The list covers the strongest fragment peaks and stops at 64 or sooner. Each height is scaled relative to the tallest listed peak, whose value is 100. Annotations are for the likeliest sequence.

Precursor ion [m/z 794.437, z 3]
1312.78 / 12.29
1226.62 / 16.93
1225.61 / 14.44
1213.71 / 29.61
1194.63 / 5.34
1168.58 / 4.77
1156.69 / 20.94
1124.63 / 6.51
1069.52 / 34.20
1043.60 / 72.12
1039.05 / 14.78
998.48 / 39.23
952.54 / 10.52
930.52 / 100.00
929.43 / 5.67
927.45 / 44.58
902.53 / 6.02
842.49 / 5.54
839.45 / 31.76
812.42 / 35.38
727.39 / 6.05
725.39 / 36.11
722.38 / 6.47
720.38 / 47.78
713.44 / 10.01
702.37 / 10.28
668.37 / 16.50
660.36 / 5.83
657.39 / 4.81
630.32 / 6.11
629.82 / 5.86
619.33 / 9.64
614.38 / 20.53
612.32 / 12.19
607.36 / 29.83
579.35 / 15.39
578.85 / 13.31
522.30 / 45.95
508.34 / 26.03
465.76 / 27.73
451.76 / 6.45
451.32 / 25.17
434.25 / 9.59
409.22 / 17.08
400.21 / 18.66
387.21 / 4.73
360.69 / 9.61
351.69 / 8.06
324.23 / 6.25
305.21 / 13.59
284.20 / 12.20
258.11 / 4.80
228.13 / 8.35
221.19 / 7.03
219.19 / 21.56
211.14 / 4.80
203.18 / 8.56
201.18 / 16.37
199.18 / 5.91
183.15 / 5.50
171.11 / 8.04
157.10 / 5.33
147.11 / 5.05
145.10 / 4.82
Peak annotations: 451.32 [y1], 508.34 [y2], 668.37 [y3], 725.39 [y4], 812.42 [y5], 927.45 [y6], 998.48 [y7], 1069.52 [y8], 1168.58 [y9], 1225.61 [y10], 434.25 [b1], 619.33 [b3], 720.38 [b4], 930.52 [b6], 1043.60 [b7], 1156.69 [b8], 1213.71 [b9], 1312.78 [b10], 702.37 [b4-H2O], 157.10 [internal GV], 171.11 [internal IG], 183.15 [internal PI-CO], 211.14 [internal PI], 228.13 [internal GVA], 258.11 [internal AAD], 284.20 [internal IIG], 324.23 [internal PII], 305.21 [cleaved tag], 1226.62 [y10 M+1]
Rank 1: [iTRAQ8plex]-EGQTPIIIGVAADSGC[Carbamidomethyl]GK[iTRAQ8plex]
Confidence in the match: 99%
PTMs: an iTRAQ 8-plex tag on the N-terminus, carbamidomethylation on C16 and an iTRAQ 8-plex tag on K18
Elemental formula: C88[13C]14H173N27[15N]2O33S
Theoretical neutral mass: 2380.2882 Da
Bond coverage: 15 of 17
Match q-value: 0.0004
Taxon: Phaeodactylum tricornutum
Neutral mass: 2380.289 Da
Stretches of unproven order: G2-Q3, P5-I6

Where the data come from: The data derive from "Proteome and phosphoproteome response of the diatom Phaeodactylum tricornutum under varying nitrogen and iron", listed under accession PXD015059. The origin of the sample is Phaeodactylum tricornutum. The sample: material: cells. The sample was digested using trypsin. The peptides were measured on LTQ Orbitrap Velos.